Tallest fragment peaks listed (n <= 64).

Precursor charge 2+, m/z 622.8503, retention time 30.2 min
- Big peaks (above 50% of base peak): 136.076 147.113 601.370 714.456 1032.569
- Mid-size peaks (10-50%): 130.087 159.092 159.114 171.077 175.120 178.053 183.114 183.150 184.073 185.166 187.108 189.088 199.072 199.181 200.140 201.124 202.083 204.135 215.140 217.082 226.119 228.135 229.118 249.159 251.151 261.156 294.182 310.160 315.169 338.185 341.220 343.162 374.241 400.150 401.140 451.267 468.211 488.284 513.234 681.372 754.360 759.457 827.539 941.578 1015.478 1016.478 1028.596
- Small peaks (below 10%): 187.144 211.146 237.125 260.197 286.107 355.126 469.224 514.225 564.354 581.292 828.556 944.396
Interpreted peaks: y5 = 601.370, y1 = 147.113, y6 = 714.456, y2 = 261.156, y4 = 488.284, y1-NH3 = 130.087, b5-H2O = 513.234, b2-H2O = 199.072, a2 = 189.088, b4-H2O = 400.150, b2 = 217.082, int NLL = 341.220, y7 = 827.539, y8 = 941.578, y3 = 374.241, int SNL = 315.169, b3-H2O = 286.107
First choice: ESSNLLLNLNK
Posterior probability: 99%
Other candidates: none close
PTMs: none | Molecular formula: C53H93N15O19 | Monoisotopic mass: 1243.6772 Da | Precursor error: +7.1 ppm | Explained intensity: 37% | Backbone bonds with an ion: 9 of 10 | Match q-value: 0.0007 | Measured neutral mass: 1243.686 Da

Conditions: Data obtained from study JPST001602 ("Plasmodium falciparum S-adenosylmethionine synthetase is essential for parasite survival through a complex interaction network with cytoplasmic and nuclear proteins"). Peptides were generated by digestion with trypsin. Fragmentation was done with HCD.